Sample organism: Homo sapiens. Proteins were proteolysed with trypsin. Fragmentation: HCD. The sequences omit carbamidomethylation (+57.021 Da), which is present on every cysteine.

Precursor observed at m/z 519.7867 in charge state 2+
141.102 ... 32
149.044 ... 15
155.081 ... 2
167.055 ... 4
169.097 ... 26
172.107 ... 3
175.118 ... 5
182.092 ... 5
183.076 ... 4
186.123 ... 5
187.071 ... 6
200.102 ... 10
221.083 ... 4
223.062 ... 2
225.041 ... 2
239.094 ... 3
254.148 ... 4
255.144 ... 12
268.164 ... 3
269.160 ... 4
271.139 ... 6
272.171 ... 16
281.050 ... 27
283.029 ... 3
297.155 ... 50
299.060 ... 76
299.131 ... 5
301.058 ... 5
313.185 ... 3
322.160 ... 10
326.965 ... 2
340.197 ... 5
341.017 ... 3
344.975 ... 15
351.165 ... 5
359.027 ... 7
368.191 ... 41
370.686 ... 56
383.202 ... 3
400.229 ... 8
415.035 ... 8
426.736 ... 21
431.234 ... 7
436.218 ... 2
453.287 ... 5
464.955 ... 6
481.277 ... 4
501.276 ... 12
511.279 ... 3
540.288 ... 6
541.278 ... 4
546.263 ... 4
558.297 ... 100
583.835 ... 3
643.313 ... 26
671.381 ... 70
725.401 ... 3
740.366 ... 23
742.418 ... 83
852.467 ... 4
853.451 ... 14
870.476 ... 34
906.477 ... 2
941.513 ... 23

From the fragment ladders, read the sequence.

The precursor's neutral mass is 1037.559 Da, given m/z 519.7867 and charge 2+.

Series: y; read from: C-terminus; start: water plus a proton (19.018):
y1 175.118: +156.100 = R
y2 272.171: +97.053 = P
y3 400.229: +128.058 = Q
y4 501.276: +101.047 = T
y5 558.297: +57.021 = G
y6 671.381: +113.084 = L/I
y7 742.418: +71.037 = A
y8 870.476: +128.058 = Q
y9 941.513: +71.037 = A
Delta mass, final y ion to intact peptide (MH+): 97.05 = P

b series | from N-terminus | start H+ (1.007):
b2 169.097: +168.090 = tentatively A + P, order unknown
b3 297.155: +128.058 = Q
b4 368.191: +71.036 = A
b5 481.277: +113.086 = L/I

PAQAIGTQPR matches; calculated mass 1037.562 Da. Caveat: nothing in these steps tells L from I.

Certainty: 0.99
Peak annotations:
175.118  y1
272.171  y2
400.229  y3
501.276  y4
558.297  y5
671.381  y6
742.418  y7
870.476  y8
941.513  y9
169.097  b2
297.155  b3
368.191  b4
481.277  b5
255.144  y2-NH3
383.202  y3-NH3
540.288  y5-H2O
271.139  y5-NH3^2+
852.467  y8-H2O
853.451  y8-NH3
426.736  y8-H2O^2+
351.165  b4-NH3
141.102  a2
269.160  a3
340.197  a4
172.107  internal-AQ-CO
200.102  internal-AQ
313.185  internal-QAI